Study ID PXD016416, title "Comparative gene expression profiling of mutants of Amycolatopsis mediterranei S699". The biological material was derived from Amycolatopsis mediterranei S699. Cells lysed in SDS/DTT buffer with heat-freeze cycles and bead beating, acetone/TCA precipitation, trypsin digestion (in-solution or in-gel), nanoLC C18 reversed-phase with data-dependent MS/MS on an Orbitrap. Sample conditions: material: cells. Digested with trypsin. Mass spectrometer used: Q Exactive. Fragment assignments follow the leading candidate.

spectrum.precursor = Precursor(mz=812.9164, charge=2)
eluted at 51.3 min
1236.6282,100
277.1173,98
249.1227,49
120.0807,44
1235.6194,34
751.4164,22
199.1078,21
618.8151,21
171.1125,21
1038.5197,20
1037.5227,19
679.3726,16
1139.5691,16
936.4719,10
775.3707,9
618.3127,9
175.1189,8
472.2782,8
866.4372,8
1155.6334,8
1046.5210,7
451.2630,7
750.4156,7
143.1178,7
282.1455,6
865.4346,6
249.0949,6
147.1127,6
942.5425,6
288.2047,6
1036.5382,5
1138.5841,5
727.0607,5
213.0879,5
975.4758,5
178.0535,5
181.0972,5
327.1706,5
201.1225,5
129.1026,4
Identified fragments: 175.1189: y1 +R, 451.2630: y3 +IY, 679.3726: y5 +ID, 750.4156: y6 +A, 865.4346: y7 +D, 936.4719: y8 +A, 1037.5227: y9 +T, 1235.6194: y11 +PT, 618.3127: y11++, 277.1173: b2 +FE, 249.1227: a2, 171.1125: int(PT-CO), 181.0972: int(PT-H2O), 199.1078: int(PT), 120.0807: imm F, 1038.5197: y9 iso1
Shortlist:
1) FEIPTTADAIDIYR, almost certain
Modified residues: none; Formula: C74H113N17O24; Mass error: +2.3 ppm; Share of listed intensity explained: 57%; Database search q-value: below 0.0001; Protein match: Anthranilate synthase component 1 (trpE, A0A9R0NUE7); Precursor neutral mass: 1623.818 Da; Residues whose order the peaks leave open: F1-E2, P4-T5, I10-D11, I12-Y13